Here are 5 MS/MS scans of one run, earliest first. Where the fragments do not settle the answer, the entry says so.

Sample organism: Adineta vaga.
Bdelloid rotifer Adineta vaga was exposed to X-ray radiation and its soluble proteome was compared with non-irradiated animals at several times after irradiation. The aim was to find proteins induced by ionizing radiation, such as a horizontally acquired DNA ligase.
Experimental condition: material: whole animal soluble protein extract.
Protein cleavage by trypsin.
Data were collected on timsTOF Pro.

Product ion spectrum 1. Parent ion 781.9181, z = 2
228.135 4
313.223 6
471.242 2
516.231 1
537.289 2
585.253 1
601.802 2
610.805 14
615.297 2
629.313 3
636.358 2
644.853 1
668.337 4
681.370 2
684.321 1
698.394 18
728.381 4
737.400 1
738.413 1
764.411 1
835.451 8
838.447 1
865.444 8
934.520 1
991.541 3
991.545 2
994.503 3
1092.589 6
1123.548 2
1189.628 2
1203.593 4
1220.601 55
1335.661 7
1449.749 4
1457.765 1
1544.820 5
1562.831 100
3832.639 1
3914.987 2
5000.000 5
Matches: {"LLDETGVHPQQIGR": 0.90}
Modified residues: none | Neutral mass: 1561.822 Da | Order not shown by the fragments: L2-E4, P9-R14
Annotation:
- precursor, 1562.83
- y6, 698.39
- y7, 835.45
- b8, 865.44
- y10, 1092.59
- y13, 1449.75
- b7, 728.38
- y9, 991.54
- b6, 629.31
- y6-NH3, 681.37
- b4, 471.24
- y8, 934.52

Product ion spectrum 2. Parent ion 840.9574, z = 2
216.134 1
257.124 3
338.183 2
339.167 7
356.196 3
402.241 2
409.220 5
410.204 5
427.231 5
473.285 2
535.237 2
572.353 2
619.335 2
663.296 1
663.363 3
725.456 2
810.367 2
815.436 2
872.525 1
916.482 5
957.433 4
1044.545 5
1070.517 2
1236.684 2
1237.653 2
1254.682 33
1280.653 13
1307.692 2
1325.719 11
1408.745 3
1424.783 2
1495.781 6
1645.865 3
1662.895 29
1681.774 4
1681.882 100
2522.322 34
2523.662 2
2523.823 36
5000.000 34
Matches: {"QQVAPLQTNEVANIR": 0.50, "QQVAPLQTNEVANLR": 0.50}
Mass alone cannot separate the I and L versions.
Neutral mass: 1679.900 Da
Annotation (top candidate):
- y11, 1254.68
- y12, 1325.72
- b3-NH3, 339.17
- b4, 427.23
- b4-H2O, 409.22
- y9, 1044.55
- y8, 916.48
- b4-NH3, 410.20
- y12++, 663.36
- b3, 356.20
- b2, 257.12
- y11-NH3, 1237.65
- b3-H2O, 338.18
- y4, 473.29
- y11-NH3++, 619.34
- y13, 1424.78
- y7, 815.44
- y5, 572.35
- y3, 402.24
- y12-H2O, 1307.69
- y11-H2O, 1236.68

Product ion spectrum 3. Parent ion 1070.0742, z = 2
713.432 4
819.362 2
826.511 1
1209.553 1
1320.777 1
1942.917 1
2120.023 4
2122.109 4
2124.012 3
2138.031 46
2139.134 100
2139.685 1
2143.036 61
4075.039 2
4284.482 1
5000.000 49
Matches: {"LGYAGNNEPHFIIPSAIAVR": 0.60}
Neutral mass: 2138.134 Da
Annotation:
- precursor, 2139.13
- y7, 713.43
- b8, 819.36
- y8, 826.51
- y12, 1320.78

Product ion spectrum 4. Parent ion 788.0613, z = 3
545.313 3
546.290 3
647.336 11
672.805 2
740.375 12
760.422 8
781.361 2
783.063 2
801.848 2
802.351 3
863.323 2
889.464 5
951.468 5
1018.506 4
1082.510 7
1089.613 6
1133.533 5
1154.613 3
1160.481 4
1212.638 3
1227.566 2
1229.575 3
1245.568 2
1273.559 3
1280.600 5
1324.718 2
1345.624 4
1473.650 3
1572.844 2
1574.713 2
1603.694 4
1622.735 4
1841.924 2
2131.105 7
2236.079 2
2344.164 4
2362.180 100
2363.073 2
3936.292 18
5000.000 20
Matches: {"WRYPSLTLHGIQGAFDGVGC[+57.0215]K": 0.60}
Neutral mass: 2361.162 Da
Annotation:
- precursor, 2362.18
- y11-H2O, 1133.53
- y13, 1345.62
- b9, 1154.61
- b11, 1324.72

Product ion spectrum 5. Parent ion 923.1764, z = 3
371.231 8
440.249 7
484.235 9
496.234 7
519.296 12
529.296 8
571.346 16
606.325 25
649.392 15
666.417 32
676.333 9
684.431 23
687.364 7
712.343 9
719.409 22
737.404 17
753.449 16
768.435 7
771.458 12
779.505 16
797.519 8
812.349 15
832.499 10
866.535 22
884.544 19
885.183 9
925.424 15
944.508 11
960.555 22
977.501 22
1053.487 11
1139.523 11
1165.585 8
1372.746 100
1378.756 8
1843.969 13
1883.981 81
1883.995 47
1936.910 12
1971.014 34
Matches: {"SLGLSLLLSPPESTPSDIQILSSVWK": 0.45, "SLGLSLLLSPPESTPSDLQILSSVWK": 0.45}
Mass alone cannot separate the I and L versions.
Neutral mass: 2766.507 Da
Annotation (top candidate):
- y12, 1372.75
- y17, 1883.98
- y18, 1971.01
- b7-H2O, 666.42
- y5, 606.33
- b7, 684.43
- b9-H2O, 866.54
- y8, 960.56
- y6, 719.41
- y18-NH3++, 977.50
- b9, 884.54
- y13++, 737.40
- b8-H2O, 779.51
- b6, 571.35
- y4, 519.30
- y7, 832.50
- b4, 371.23
- b8, 797.52
- b5-H2O, 440.25